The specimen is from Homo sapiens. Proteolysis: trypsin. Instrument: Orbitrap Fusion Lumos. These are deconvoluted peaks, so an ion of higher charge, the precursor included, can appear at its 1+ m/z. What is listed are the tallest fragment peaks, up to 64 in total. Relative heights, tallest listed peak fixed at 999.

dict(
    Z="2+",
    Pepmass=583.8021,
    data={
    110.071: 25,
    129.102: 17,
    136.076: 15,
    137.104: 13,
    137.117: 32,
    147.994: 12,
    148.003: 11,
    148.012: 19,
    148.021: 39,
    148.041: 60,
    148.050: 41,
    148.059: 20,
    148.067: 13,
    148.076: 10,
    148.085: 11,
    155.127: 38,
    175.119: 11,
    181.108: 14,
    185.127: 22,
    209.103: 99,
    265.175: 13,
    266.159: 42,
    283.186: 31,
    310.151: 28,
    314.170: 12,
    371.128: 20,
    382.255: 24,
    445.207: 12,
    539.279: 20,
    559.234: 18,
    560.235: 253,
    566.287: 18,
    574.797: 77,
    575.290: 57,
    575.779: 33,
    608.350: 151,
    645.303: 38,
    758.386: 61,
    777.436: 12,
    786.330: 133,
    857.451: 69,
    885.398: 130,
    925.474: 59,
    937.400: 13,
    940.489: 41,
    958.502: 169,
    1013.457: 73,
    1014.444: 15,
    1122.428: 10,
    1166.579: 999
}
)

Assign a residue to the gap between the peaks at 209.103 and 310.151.
Observed difference: 101.048. Matching residue: threonine (T). Residue mass: 101.048.

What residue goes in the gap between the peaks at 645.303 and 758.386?
The difference is 113.083, which corresponds to leucine or isoleucine (L/I), residue mass 113.084.

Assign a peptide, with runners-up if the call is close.
AHTVLAASC(+57.02)AR(+10.01) 99%

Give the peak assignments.
* 958.502 = y9
* 209.103 = b2
* 574.797 = p-18^2
* 857.451 = y8
* 758.386 = y7
* 575.290 = p-17^2
* 940.489 = y9-18
* 645.303 = y6
* 310.151 = b3
* 110.071 = imm. H
* 185.127 = y1
* 539.279 = y10-18^2
* 181.108 = a2

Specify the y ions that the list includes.
y1, y6, y7, y8 and y9.

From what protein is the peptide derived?
Protein THEM6 (THEM6, Q8WUY1), residues 96 to 106.

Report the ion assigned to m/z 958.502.
m/z 958.502 corresponds to y9, i.e. the last 9 residues (TVLAASCAR), charge 1+.